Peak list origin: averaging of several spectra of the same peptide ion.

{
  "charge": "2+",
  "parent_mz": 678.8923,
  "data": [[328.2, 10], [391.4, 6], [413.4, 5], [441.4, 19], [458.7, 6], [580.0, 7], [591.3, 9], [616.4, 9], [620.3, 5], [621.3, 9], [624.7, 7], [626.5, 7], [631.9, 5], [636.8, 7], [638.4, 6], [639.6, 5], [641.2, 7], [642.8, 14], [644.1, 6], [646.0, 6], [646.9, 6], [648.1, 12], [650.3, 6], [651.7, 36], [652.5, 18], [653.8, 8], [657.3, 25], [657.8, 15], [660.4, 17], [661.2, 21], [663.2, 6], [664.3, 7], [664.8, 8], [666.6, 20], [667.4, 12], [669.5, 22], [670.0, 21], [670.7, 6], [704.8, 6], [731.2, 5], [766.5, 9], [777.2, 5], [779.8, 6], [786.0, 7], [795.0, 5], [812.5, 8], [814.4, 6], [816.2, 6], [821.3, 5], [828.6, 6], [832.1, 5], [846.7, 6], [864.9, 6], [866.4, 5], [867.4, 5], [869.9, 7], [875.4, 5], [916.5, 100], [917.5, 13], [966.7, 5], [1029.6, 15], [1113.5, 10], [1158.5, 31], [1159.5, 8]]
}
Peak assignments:
328.2 → b3
391.4 → y3
413.4 → a4
441.4 → b4
580.0 → y10^2
591.3 → y5
670.0 → prec-H2O^2
766.5 → b7
916.5 → y8
917.5 → y8+i
966.7 → b9
1029.6 → y9
1113.5 → b10
1158.5 → y10
1159.5 → y10+i
Best hit: VVELPDISLFPK
Confidence: 0.99
Other candidates: none
Chemical formula: C65H105N13O18 | Monoisotopic mass: 1355.7701 Da | Intensity explained: 38% | Bonds covered: 6 of 11 | Protein match: Protein CSN12 homolog (csn12, O13873) | Protein's organism: Schizosaccharomyces pombe | Stretches of unproven order: P5-I7, S8-L9, P11-K12

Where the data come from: In terms of species, the sample is from Schizosaccharomyces pombe. The data were collected using CID fragmentation. Expect fragment mass errors of up to 0.5 m/z.